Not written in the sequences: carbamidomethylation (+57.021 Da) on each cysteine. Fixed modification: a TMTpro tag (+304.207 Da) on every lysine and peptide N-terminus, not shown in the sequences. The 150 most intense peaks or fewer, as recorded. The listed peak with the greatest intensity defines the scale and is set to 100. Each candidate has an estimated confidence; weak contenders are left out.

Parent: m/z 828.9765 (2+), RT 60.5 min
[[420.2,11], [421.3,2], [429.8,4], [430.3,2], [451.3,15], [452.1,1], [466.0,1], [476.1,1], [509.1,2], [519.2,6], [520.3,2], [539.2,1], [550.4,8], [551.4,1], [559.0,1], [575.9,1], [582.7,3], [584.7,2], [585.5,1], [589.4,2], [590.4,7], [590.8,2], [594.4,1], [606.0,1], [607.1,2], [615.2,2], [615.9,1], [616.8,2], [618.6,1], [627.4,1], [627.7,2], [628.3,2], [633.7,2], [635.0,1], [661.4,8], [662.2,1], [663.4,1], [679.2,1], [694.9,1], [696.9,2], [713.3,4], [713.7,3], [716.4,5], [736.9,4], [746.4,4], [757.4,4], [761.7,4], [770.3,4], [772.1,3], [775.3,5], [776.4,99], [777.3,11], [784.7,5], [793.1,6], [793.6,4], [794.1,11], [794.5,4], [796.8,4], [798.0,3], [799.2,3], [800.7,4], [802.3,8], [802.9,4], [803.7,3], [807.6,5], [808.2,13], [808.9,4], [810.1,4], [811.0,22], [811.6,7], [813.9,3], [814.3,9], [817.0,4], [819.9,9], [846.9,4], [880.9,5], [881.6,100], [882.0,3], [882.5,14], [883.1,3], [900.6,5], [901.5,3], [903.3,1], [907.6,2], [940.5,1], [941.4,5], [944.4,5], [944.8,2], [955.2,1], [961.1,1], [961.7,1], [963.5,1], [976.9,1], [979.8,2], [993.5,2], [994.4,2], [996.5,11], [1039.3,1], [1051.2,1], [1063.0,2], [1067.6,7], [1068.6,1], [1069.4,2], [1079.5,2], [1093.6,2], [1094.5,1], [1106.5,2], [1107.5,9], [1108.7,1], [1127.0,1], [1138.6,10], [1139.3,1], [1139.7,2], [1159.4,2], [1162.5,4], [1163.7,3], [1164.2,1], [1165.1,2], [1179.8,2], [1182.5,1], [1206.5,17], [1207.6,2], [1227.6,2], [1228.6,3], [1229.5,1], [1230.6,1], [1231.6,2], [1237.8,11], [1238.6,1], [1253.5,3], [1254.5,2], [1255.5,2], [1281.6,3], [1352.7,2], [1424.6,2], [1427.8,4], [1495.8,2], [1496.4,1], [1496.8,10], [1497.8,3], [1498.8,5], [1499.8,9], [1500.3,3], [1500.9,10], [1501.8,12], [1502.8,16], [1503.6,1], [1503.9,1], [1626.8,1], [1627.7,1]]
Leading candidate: DVAADPAYVK [0.99]
PTMs: only the fixed ones; Elemental formula: C63[13C]14H123N13[15N]4O22; Precursor mass error: +0.3 ppm; Bond coverage: 8 of 9; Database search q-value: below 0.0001; From protein: N-Acetyl-D-glucosamine ABC transport system, sugar-binding protein (KY5_5558c, A0A291QGC8); Protein positions: 377-386; Taxon: Streptomyces formicae
Peak identities: {"420.2": "b1", "421.3": "b1 isotope", "451.3": "y1", "452.1": "y1 isotope", "519.2": "b2", "520.3": "b2 isotope", "550.4": "y2", "551.4": "y2 isotope", "590.4": "b3", "661.4": "b4", "662.2": "b4 isotope", "713.3": "y3", "776.4": "b5", "777.3": "b5 isotope", "819.9": "precursor-H2O^2+", "881.6": "y5", "944.4": "b7", "996.5": "y6", "1067.6": "y7", "1068.6": "y7 isotope", "1107.5": "b8", "1108.7": "b8 isotope", "1138.6": "y8", "1206.5": "b9", "1207.6": "b9 isotope", "1237.8": "y9", "1238.6": "y9 isotope"}

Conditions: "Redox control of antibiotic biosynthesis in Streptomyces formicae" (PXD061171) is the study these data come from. Organism of origin: Streptomyces formicae. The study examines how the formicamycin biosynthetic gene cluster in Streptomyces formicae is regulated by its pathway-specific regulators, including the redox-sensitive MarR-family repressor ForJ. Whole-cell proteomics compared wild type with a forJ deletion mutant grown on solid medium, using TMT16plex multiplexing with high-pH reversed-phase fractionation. Sample conditions: material: whole-cell biomass; medium: SFM agar; time: 5 days growth. The digest was prepared with trypsin. Fragmentation was carried out by CID, with Orbitrap Eclipse as the instrument. Fragment tolerance: 0.5 m/z.